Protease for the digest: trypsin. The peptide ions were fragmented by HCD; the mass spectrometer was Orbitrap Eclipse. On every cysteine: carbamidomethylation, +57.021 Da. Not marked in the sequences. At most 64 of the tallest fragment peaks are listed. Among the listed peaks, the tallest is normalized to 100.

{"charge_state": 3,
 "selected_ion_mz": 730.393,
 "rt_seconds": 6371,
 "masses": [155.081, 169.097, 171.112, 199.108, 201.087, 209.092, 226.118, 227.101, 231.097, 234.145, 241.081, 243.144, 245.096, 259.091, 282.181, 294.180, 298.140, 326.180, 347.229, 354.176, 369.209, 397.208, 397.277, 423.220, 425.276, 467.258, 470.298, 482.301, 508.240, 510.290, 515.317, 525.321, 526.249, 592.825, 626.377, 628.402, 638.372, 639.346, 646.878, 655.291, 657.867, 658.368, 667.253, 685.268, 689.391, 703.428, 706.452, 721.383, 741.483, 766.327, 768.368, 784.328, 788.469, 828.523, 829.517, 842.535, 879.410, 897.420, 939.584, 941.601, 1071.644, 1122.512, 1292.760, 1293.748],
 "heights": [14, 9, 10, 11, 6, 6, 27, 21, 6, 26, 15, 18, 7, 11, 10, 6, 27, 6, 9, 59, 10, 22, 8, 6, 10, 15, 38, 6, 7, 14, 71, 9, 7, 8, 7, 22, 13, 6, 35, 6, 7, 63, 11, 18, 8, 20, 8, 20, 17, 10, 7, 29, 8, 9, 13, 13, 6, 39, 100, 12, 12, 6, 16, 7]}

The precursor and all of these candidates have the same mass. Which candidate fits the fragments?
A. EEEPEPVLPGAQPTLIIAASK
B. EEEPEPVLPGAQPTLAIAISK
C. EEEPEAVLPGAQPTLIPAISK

C, that is, EEEPEAVLPGAQPTLIPAISK. The b and y ion matches total 3 for A, 4 for B and 17 for C.

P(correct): 99%
Peak labels:
| m/z | ion |
|---|---|
| 234.145 | y(2) |
| 347.229 | y(3) |
| 515.317 | y(5) |
| 628.402 | y(6) |
| 741.483 | y(7) |
| 842.535 | y(8) |
| 939.584 | y(9) |
| 470.298 | y(9)++ |
| 1292.760 | y(13) |
| 646.878 | y(13)++ |
| 703.428 | y(14)++ |
| 788.469 | y(16)++ |
| 259.091 | b(2) |
| 685.268 | b(6) |
| 784.328 | b(7) |
| 897.420 | b(8) |
| 1122.512 | b(11) |
| 525.321 | y(10)-H2O++ |
| 638.372 | y(13)-NH3++ |
| 241.081 | b(2)-H2O |
| 667.253 | b(6)-H2O |
| 766.327 | b(7)-H2O |
| 879.410 | b(8)-H2O |
| 231.097 | a(2) |
| 155.081 | internal PG |
| 169.097 | internal PA |
| 171.112 | internal AV |
| 199.108 | internal PT |
| 201.087 | internal EA |
| 209.092 | internal EP-H2O |
| 226.118 | internal QP |
| 227.101 | internal EP |
| 282.181 | internal IPA |
| 298.140 | internal PEA |
| 354.176 | internal PGAQ |
| 397.208 | internal PEAV |
| 425.276 | internal PTLI |
| 510.290 | internal PEAVL |